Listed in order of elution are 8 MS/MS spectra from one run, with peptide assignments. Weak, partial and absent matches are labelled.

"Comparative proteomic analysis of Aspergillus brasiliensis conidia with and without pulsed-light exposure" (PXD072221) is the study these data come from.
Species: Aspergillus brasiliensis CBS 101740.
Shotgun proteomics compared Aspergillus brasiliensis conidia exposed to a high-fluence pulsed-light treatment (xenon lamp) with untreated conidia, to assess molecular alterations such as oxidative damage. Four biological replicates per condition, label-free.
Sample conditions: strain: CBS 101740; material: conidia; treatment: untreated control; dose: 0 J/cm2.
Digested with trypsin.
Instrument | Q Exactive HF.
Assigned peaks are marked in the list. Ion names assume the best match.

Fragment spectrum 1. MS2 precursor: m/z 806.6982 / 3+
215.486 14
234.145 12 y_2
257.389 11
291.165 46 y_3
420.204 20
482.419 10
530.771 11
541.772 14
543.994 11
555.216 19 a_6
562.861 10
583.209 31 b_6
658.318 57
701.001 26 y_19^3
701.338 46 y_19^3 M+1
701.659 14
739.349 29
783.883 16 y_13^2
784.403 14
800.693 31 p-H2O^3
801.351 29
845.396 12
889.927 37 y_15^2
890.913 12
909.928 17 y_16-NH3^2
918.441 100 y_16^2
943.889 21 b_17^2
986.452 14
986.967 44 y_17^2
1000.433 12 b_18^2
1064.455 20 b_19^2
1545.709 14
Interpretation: SDDGAHGPDEKLDRDN(deam)YIQGSK (confidence 60%); alternatively SDDGAHGPDEKLDRDNYIQ(deam)GSK (confidence 20%)
The site of the modification is ambiguous.

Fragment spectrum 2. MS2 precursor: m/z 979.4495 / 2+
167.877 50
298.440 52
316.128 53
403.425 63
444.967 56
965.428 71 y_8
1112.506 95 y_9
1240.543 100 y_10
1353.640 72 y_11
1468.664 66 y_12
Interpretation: TASTQDIQFESSSVWDR selected as M+1 (confidence 90%)
Monoisotopic mass: 1955.8861 Da; Species: Aspergillus brasiliensis

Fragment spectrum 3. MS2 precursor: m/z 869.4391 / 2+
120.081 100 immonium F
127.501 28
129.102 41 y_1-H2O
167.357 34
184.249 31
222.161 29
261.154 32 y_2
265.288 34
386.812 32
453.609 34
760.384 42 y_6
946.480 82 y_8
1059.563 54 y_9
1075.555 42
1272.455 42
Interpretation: VSFNTEISVEQELNK selected as M+1 (confidence 90%)
Monoisotopic mass: 1735.8628 Da; Species: Aspergillus brasiliensis

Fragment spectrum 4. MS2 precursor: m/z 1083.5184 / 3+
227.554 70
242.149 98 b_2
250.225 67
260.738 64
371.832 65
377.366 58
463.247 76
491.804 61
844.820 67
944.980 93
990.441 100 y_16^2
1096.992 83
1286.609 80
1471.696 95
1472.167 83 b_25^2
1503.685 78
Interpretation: IQEELDLDVLVHGEPERNDM(ox)VQYFGER selected as M+2 (confidence 50%); alternatively IQEELDLDVLVHGEPERN(deam)DM(ox)VQYFGER selected as M+1 (confidence 5%)
The extra dalton could be deamidation or an isotope peak.

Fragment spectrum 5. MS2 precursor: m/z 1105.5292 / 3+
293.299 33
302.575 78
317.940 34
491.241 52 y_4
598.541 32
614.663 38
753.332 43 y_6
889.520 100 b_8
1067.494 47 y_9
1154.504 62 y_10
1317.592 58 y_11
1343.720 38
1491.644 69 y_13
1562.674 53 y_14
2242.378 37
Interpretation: IGINLHQIPVNC(cam)PFM(ox)ASSYSSLNFDGQMR selected as M+2 (confidence 85%)
Monoisotopic mass: 3311.5526 Da; Species: Aspergillus brasiliensis

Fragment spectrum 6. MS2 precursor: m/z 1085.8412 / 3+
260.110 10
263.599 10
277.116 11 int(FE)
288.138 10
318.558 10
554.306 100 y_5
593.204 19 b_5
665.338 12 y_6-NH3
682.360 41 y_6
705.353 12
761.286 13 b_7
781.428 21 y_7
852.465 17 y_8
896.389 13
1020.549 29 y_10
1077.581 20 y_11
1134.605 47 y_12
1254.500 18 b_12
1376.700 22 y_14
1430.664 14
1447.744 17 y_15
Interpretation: M(ox)C(cam)GIDPASSYGVYFEIANQGGPAAVQPGPQR selected as M+2 (confidence 90%)
Monoisotopic mass: 3252.4968 Da; Species: Aspergillus brasiliensis

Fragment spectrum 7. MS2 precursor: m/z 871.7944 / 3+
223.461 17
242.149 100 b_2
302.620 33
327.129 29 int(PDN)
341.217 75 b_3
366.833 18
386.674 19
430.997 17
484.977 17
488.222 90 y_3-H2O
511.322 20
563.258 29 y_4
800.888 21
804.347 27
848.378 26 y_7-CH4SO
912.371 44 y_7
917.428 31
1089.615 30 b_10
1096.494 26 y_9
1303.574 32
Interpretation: LQVLPDNIPVLSVEALTTM(ox)GW(ox)ER (confidence 35%)

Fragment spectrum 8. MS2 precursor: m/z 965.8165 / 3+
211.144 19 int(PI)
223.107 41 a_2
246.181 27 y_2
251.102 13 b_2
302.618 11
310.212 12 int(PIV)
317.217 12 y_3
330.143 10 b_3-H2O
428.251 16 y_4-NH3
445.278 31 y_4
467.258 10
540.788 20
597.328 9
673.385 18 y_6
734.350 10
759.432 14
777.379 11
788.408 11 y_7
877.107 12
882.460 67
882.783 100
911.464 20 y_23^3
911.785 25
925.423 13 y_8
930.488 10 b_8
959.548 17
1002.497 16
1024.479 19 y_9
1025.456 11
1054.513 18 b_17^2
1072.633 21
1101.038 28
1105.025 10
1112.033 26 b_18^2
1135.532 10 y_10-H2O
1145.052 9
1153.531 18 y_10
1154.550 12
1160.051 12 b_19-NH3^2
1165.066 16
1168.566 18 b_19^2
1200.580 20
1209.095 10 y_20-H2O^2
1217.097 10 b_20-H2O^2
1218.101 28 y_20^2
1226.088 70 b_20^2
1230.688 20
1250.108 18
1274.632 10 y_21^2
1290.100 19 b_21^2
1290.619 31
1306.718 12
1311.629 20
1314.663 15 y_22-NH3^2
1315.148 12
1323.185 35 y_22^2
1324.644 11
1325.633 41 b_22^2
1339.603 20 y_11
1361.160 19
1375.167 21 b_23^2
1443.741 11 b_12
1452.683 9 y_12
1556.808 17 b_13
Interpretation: YSPIVQELRDELLWEVDDLDQAVK with a sodium ion in place of a proton (+21.982 Da); the site is not settled (confidence 90%)
Species: Aspergillus brasiliensis